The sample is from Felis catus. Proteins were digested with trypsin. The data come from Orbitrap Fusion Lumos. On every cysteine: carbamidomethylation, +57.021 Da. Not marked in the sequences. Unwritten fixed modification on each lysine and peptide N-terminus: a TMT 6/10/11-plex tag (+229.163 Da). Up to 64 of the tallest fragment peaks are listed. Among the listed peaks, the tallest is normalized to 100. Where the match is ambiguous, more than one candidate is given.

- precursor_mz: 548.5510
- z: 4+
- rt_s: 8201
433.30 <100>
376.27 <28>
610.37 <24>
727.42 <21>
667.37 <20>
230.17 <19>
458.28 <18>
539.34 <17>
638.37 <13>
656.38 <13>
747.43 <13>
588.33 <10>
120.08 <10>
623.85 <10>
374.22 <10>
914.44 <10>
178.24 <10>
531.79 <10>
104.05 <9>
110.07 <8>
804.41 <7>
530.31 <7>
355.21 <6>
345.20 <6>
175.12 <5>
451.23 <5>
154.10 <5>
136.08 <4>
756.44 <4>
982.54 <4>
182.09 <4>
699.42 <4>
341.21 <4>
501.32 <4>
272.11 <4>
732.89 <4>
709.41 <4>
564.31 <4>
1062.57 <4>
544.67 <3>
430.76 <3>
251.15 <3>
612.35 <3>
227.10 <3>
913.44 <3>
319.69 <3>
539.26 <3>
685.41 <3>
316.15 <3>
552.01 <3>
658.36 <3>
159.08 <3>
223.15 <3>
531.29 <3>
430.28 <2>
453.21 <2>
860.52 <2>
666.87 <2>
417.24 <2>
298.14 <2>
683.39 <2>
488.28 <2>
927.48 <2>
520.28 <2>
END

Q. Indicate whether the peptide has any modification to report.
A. No modification to report.

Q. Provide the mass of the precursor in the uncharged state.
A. The calculation (m/z − 1.00728) × 4 returns 2190.175 Da.

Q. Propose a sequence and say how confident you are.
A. DLPTAMSALSDLHAYK
How sure: high

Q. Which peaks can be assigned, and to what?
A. 104.05 [immonium M]; 110.07 [immonium H]; 136.08 [immonium Y]; 159.08 [int. SA]; 223.15 [int. LH-CO]; 230.17 [cleaved tag]; 251.15 [int. LH]; 298.14 [int. LSD-H2O]; 316.15 [int. LSD]; 345.20 [b1]; 374.22 [y4^2]; 376.27 [y1]; 430.28 [a2]; 430.76 [y5^2]; 453.21 [int. SDLH]; 458.28 [b2]; 488.28 [y6^2]; 531.79 [y7^2]; 539.34 [y2]; 588.33 [y8^2]; 610.37 [y3]; 623.85 [y9^2]; 638.37 [b4-H2O]; 656.38 [b4]; 658.36 [y10-H2O^2]; 667.37 [y10^2]; 699.42 [a5]; 709.41 [b5-H2O]; 727.42 [b5]; 732.89 [y11^2]; 747.43 [y4]; 860.52 [y5]; 927.48 [b7-H2O]; 1062.57 [y7]